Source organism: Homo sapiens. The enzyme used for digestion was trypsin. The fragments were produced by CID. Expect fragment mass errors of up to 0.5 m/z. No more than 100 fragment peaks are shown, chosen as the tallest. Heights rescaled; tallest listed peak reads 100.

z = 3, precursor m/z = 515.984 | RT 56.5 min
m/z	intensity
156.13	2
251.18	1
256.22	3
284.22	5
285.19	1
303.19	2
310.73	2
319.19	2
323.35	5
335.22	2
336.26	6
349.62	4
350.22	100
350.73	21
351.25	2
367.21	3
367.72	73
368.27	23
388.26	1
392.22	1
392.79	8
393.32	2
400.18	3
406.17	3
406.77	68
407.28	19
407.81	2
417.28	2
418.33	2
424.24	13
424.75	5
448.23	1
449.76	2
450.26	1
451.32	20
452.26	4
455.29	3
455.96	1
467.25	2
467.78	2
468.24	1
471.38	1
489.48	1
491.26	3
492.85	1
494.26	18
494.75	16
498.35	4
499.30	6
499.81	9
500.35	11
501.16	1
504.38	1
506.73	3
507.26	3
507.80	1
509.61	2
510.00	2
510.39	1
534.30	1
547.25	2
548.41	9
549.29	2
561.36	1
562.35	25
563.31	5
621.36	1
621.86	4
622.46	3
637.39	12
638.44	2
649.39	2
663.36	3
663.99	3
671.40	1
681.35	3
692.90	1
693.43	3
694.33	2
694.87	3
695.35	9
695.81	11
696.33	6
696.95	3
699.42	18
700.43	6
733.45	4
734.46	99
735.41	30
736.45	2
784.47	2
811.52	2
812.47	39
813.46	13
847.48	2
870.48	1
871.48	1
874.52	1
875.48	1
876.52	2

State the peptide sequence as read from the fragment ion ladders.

Charge 3+ and m/z 515.984 put the neutral mass of the precursor at 1544.930 Da.

The y ions, taken from the C-terminus, build up from water plus a proton (19.018):
y1 451.32: +432.30 = K(+304.21)
y2 637.39: +186.07 = W
y3 734.46: +97.07 = P
From the final y ion to the whole peptide (MH+): 811.48 = unidentified residues

The b series is read from the N-terminus and starts from a proton (1.007):
b ion 491.26: +490.25 = possibly W, or A + D, or E + G, or S + V, after taking off the terminal +304.21
b ion 562.35: +71.09 = A
b ion 699.42: +137.07 = H
b ion 812.47: +113.05 = L/I
Last b ion to whole peptide (MH+, less water): 715.46 = unidentified residues

These steps get as far as {490.25}AHLPWK(+304.21), leaving the gaps open. Mass does not tell L from I, so L stands for either.

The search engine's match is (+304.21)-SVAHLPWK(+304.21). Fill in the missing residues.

The gap of 490.25 is (+304.21)-SV, calculated 490.308.
Total: 1544.932 Da calculated, 1544.930 Da from the precursor.

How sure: 99%
Peak identities: 350.22 = b4(2+), 367.72 = y3(2+), 406.77 = b5(2+), 424.24 = y4(2+), 451.32 = y1, 452.26 = y1 M+1, 455.29 = b6(2+), 491.26 = b2, 548.41 = b7(2+), 562.35 = b3, 563.31 = b3 M+1, 637.39 = y2, 638.44 = y2 M+1, 699.42 = b4, 700.43 = b4 M+1, 734.46 = y3, 735.41 = y3 M+1, 812.47 = b5, 813.46 = b5 M+1